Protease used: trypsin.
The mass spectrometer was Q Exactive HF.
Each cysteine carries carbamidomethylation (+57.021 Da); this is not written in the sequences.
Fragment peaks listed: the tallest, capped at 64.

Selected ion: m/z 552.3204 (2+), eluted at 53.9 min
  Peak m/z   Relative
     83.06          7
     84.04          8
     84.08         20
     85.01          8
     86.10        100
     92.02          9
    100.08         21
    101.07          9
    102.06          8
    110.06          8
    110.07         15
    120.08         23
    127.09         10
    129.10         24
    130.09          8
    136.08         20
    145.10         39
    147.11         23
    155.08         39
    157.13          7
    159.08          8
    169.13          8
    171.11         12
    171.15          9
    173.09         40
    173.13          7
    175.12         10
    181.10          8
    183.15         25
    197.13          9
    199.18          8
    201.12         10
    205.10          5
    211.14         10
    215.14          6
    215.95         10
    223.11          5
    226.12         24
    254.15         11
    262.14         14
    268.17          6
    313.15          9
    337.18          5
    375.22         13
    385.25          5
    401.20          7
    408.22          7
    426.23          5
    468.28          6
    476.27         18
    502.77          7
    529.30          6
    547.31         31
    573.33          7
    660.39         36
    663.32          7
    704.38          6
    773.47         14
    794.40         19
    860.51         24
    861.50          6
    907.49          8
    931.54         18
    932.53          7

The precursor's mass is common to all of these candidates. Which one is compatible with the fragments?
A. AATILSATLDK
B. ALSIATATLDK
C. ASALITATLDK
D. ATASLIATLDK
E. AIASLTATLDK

ATASLIATLDK, option D. Matching b and y ions: 6 for A, 6 for B, 6 for C, 10 for D and 5 for E.

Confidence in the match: 99%
What each peak is:
147.11 → y1
262.14 → y2
375.22 → y3
476.27 → y4
547.31 → y5
660.39 → y6
773.47 → y7
860.51 → y8
931.54 → y9
173.09 → b2
129.10 → y1-H2O
130.09 → y1-NH3
529.30 → y5-H2O
155.08 → b2-H2O
226.12 → b3-H2O
313.15 → b4-H2O
145.10 → a2
159.08 → int(AS)
173.13 → int(SL-CO)
197.13 → int(TL-H2O)
201.12 → int(SL)
215.14 → int(TL)
401.20 → int(ATLD)
84.08 → K-NH3 immonium
86.10 → L/I immonium